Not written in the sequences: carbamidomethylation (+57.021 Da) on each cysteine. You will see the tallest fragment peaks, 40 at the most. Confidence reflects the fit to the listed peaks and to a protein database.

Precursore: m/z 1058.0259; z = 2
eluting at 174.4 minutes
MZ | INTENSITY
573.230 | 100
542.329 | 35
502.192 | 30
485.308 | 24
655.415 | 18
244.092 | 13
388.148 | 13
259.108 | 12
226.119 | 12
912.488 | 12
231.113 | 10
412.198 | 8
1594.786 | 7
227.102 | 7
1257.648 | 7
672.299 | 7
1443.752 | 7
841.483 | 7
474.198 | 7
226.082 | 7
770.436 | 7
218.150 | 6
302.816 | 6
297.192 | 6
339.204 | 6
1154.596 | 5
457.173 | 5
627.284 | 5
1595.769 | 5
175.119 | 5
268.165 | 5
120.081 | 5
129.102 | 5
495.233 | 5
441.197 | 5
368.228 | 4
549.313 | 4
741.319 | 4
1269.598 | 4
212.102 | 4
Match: [Gln->pyro-Glu]-QFENAVSVMDVAADIGPGLAK (confidence 0.99)
Molecular formula: C93H147N23O31S
Precursor mass error: +0.9 ppm
Intensity explained: 76%
Backbone bonds with an ion: 12 of 20
Protein: Threonine--tRNA ligase (thrS, B4ETK6)
Protein positions: 13-33
Residues whose order the peaks leave open: Q1-F2, S7-V8, M9-A12, P17-L19, A20-K21
Marked peaks:
- immonium F, 120.08
- y1-H2O, 129.10
- internal GPG, 212.10
- y2, 218.15
- internal EN-H2O, 226.08
- a2, 231.11
- internal EN, 244.09
- b2, 259.11
- internal IGP, 268.17
- internal PGLA, 339.20
- b3, 388.15
- a4, 474.20
- y5, 485.31
- b4, 502.19
- y6, 542.33
- b5, 573.23
- y7, 655.42
- b6, 672.30
- b7-H2O, 741.32
- y8, 770.44
- y9, 841.48
- y13, 1257.65
- y15, 1443.75

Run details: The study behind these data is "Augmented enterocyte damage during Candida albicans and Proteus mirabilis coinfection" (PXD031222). The study's record names Candida albicans and Proteus mirabilis HI4320. Proteins were proteolysed with trypsin. The instrument used was Q Exactive HF.